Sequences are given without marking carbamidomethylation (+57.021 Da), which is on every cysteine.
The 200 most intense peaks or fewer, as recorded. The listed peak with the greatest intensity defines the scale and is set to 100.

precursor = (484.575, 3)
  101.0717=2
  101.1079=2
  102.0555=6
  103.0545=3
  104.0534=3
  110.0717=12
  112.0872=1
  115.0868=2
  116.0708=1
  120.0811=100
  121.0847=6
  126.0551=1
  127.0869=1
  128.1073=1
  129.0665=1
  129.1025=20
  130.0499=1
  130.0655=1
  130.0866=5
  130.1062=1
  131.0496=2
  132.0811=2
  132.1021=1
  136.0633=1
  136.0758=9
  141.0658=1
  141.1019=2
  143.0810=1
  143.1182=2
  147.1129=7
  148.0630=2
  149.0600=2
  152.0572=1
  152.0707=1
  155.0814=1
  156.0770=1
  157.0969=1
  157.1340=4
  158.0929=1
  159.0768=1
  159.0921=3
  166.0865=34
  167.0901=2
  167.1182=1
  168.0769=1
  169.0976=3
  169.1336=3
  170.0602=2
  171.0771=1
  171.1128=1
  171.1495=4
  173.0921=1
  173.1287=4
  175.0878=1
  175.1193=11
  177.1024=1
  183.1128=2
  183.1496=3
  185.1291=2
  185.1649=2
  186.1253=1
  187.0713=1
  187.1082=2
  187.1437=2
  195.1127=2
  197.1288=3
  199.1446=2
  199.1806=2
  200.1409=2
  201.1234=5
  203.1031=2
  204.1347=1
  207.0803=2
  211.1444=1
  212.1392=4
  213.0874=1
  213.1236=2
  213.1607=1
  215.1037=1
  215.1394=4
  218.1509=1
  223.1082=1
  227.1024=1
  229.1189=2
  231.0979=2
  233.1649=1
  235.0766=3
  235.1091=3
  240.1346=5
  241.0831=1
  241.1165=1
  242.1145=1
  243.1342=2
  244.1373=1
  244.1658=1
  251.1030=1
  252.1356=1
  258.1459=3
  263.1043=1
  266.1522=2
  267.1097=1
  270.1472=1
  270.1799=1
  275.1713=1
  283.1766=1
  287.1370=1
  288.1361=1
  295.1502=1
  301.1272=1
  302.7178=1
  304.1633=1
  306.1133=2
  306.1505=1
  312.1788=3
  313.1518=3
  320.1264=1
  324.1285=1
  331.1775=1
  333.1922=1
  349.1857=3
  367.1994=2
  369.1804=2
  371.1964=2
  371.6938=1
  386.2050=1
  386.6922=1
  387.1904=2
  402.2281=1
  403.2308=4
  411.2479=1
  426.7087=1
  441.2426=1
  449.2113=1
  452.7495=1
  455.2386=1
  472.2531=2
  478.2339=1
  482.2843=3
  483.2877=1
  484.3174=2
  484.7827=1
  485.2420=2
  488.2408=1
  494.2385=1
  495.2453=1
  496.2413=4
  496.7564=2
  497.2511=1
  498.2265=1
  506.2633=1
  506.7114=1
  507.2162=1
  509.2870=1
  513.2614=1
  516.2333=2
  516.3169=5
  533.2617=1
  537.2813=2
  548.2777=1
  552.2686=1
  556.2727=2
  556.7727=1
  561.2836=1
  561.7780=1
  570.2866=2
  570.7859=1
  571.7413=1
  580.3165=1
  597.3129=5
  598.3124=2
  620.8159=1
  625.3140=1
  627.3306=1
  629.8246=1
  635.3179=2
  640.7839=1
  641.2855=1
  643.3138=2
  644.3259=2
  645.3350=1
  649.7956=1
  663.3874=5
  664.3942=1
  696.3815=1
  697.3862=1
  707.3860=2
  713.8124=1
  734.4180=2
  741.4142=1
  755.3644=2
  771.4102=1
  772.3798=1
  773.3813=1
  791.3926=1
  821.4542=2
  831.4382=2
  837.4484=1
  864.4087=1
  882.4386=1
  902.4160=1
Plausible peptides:
1. KEEEKPPATEFF, firm
Modifications: none | Chemical formula: C67H98N14O22 | Matched intensity: 41% | Bonds covered: 8 of 11 | From protein: HAlF transporter (PGP related) (haf-7, Q9U275) | Species: Caenorhabditis elegans | Measured neutral mass: 1450.703 Da | Order not fixed by the main ion series: K1-E2, P7-A8, T9-E10
Peak assignments: 120.08 (Imm-F) | 166.09 (y1) | 102.06 (Imm-E) | 121.08 (Imm-F 13C) | 240.13 (b2-H2O) | 496.24 (PPATE internal) | 169.10 (PA internal) | 313.15 (y2) | 258.15 (b2) | 644.33 (b5) | 496.76 (b9-H2O²⁺) | 195.11 (PP internal) | 141.10 (PA-CO internal) | 266.15 (PPA internal) | 570.29 (b10²⁺) | 167.09 (y1 13C) | 516.23 (b4) | 635.32 (b11-NH3²⁺) | 367.20 (PPAT internal) | 231.10 (TE internal) | 371.20 (b6²⁺) | 101.11 (a1) | 369.18 (b3-H2O) | 203.10 (TE-CO internal) | 643.31 (PPATEF internal) | 387.19 (b3) | 497.25 (b9-NH3²⁺) | 455.24 (b8²⁺) | 570.79 (b10²⁺ 13C) | 533.26 (y9²⁺) | 645.34 (b5 13C) | 252.14 (PAT-H2O internal) | 561.28 (b10-H2O²⁺) | 155.08 (AT-H2O internal) | 561.78 (b10-NH3²⁺) | 270.15 (PAT internal) | 213.09 (TE-H2O internal) | 173.09 (AT internal) | 498.23 (b4-H2O) | 241.12 (b2-NH3) | 167.12 (PP-CO internal)

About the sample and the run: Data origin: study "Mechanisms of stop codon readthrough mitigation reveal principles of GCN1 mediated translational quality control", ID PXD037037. Organisms in this study: Caenorhabditis elegans and Homo sapiens. For digestion, trypsin was used. MS2 spectra: HCD, acquired on Q Exactive HF.